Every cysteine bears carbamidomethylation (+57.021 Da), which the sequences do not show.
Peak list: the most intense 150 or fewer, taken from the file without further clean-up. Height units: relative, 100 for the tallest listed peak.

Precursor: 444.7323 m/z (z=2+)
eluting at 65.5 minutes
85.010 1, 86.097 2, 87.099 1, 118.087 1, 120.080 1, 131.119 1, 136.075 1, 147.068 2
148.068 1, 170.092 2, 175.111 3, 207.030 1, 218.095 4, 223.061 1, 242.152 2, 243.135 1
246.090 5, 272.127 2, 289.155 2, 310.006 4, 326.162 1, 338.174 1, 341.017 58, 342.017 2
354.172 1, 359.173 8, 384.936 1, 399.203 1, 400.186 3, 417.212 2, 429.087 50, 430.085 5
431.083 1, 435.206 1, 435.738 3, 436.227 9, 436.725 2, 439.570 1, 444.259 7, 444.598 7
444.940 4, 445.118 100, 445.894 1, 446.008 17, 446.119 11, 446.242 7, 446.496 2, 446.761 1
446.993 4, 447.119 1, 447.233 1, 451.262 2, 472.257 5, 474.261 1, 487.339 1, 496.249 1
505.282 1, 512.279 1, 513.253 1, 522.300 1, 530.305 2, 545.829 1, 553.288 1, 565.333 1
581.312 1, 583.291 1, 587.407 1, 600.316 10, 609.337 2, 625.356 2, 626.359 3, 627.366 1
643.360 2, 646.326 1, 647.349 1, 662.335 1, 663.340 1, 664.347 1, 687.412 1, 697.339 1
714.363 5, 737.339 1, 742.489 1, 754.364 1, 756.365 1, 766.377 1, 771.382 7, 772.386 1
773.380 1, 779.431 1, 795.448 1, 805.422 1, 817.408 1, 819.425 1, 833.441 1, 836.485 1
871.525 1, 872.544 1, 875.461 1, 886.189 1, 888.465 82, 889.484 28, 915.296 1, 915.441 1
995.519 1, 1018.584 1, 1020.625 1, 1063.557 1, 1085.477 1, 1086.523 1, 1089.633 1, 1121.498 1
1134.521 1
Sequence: NMLLQNGV [99%]
Chemical formula: C37H65N11O12S
Theoretical neutral mass: 887.4535 Da
Error: -3.9 ppm
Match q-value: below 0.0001
Protein match: Succinate dehydrogenase iron-sulfur subunit (sdhB, A0A5E6UXJ7)
Precursor neutral mass: 887.450 Da
Stretches of unproven order: N1-M2
Ions assigned: {"86.097": "immonium L/I", "118.087": "y(1)", "175.111": "y(2)", "218.095": "a(2)", "246.090": "b(2)", "272.127": "y(3)-NH3", "289.155": "y(3)", "359.173": "b(3)", "399.203": "y(4)-H2O", "400.186": "y(4)-NH3", "417.212": "y(4)", "435.738": "prec-H2O^2+", "436.227": "prec-NH3^2+", "436.725": "prec-NH3^2+ 13C", "472.257": "b(4)", "530.305": "y(5)", "583.291": "b(5)-NH3", "600.316": "b(5)", "626.359": "y(6)-NH3", "627.366": "y(6)-NH3 13C", "697.339": "b(6)-NH3", "714.363": "b(6)", "754.364": "b(7)-NH3", "771.382": "b(7)", "772.386": "b(7) 13C", "888.465": "prec"}

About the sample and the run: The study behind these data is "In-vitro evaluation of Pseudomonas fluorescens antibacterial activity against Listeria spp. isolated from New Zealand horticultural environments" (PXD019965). Taxonomy: Pseudomonas fluorescens. Pseudomonas fluorescens isolates from an apple packhouse that inhibit Listeria on solid media were profiled by whole-cell lysate proteomics to compare secretion system proteins, especially the type VI secretion system, among strains. Four strains were analysed. Recorded for this sample: material: cells; medium: BHI broth; time: 24 h growth; extract: whole-cell lysate, tryptic digest. Proteolysis: trypsin. MS used: TripleTOF 6600.